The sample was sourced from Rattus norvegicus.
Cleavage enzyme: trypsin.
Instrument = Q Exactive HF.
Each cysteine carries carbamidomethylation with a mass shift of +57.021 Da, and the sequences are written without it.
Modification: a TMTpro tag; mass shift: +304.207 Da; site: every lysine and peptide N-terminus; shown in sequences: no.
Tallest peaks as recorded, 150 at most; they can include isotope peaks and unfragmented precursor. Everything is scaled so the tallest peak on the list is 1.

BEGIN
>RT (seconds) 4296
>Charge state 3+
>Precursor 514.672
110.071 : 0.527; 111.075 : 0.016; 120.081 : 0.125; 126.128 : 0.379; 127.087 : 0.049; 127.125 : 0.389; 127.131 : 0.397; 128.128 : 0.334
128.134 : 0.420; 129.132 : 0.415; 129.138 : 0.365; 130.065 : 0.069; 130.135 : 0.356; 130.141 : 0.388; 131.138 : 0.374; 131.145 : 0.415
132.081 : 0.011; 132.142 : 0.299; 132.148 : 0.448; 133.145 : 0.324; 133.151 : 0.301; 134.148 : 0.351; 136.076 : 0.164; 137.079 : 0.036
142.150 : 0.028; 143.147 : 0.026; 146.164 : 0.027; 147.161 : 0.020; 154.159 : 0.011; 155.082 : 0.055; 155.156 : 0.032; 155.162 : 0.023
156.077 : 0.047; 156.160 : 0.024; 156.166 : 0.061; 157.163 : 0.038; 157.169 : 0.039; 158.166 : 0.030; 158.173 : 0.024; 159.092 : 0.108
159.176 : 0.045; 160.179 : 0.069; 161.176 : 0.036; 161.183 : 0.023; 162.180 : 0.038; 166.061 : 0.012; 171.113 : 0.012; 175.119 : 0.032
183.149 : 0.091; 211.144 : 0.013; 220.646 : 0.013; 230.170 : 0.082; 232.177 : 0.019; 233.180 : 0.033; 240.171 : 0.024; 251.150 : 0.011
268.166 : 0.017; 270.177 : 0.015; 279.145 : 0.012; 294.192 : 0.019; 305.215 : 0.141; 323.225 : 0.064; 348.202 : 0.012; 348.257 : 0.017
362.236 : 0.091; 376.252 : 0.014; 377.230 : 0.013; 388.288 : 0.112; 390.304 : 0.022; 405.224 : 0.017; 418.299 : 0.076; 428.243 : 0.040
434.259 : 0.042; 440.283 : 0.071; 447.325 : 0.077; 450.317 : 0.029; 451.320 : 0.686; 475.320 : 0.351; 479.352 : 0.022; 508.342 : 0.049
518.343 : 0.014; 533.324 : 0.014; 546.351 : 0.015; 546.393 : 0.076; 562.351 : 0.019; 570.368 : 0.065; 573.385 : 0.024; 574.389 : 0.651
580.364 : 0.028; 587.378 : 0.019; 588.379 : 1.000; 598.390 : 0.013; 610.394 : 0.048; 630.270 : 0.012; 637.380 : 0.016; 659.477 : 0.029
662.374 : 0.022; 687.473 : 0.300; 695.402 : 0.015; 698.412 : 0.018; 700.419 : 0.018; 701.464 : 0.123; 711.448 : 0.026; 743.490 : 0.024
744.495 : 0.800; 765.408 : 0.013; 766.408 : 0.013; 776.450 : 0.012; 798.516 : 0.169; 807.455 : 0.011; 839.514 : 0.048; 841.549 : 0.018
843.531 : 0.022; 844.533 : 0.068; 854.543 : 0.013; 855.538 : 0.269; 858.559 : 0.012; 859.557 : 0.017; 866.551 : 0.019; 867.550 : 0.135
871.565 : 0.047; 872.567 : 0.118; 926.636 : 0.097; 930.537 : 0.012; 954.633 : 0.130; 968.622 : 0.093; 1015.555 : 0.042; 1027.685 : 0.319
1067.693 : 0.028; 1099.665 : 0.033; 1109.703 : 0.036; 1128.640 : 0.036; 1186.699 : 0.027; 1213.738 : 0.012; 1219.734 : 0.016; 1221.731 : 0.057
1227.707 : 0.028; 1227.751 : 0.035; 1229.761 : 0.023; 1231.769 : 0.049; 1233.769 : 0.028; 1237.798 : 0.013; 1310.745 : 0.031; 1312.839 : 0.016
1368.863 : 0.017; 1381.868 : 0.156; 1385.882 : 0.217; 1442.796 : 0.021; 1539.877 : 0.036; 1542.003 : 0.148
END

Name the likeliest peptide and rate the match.
GLVLGPIHK (0.99)

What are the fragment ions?
588.38 y2
744.50 b5
451.32 y1
574.39 b3
110.07 imm. H
132.15 reporter ion
128.13 reporter ion
129.13 reporter ion
131.15 reporter ion
127.13 reporter ion
127.13 reporter ion
130.14 reporter ion
126.13 reporter ion
131.14 reporter ion
129.14 reporter ion
130.14 reporter ion
475.32 b2
134.15 reporter ion
128.13 reporter ion
133.15 reporter ion
133.15 reporter ion
687.47 b4
132.14 reporter ion
855.54 y5
798.52 y4
1542.00 precursor
305.22 intact tag
954.63 b7
701.46 y3
926.64 a7
968.62 y6
362.24 b1
183.15 int(PI-28)
447.33 a2
546.39 a3
570.37 y2-18
155.08 int(GP)
127.09 int(GP-28)
659.48 a4
1067.69 y7
841.55 b6
405.22 int(GPIH)
268.17 int(LGP)
111.08 imm. H 13C
546.35 b8(2+)
211.14 int(PI)
171.11 int(LG)
348.20 int(PIH)
251.15 int(IH)

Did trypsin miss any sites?
The peptide contains none.

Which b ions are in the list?
b1, b2, b3, b4, b5, b6, b7 and b8.